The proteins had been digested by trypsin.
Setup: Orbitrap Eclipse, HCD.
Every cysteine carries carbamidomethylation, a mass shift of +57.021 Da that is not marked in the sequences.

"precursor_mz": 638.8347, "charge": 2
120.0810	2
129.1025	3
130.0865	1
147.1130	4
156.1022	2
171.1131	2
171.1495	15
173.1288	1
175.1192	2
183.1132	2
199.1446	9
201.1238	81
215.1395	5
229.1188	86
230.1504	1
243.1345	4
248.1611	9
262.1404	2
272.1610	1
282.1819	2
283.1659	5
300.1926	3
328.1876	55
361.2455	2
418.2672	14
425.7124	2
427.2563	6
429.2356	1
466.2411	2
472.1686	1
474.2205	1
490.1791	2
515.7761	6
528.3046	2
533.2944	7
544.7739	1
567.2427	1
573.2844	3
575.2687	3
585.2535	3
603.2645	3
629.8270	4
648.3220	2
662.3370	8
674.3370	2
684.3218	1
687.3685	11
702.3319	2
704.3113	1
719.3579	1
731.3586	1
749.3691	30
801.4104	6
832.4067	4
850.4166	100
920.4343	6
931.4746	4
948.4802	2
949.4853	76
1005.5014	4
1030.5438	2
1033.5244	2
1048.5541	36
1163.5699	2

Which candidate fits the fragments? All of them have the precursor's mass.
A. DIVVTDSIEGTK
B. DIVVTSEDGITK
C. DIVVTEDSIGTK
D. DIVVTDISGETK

The answer is B, DIVVTSEDGITK.

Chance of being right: 99%
Peaks accounted for:
147.11 y1
248.16 y2
361.25 y3
418.27 y4
533.29 y5
662.34 y6
749.37 y7
850.42 y8
425.71 y8++
949.49 y9
1048.55 y10
229.12 b2
328.19 b3
427.26 b4
528.30 b5
129.10 y1-H2O
130.09 y1-NH3
230.15 y2-H2O
731.36 y7-H2O
832.41 y8-H2O
931.47 y9-H2O
466.24 y9-H2O++
1030.54 y10-H2O
515.78 y10-H2O++
201.12 a2
300.19 a3
629.83 precursor-H2O++
171.15 internal VV-CO
199.14 internal VV
215.14 internal IT
Further peaks fit a co-eluting peptide: LGTGFNPNTLDK, 2+, precursor 638.83. Ions: b2 171.11, y2 262.14, b3 272.16, y6 687.37, y7 801.41, y8 948.48, y9 1005.50, y11 1163.57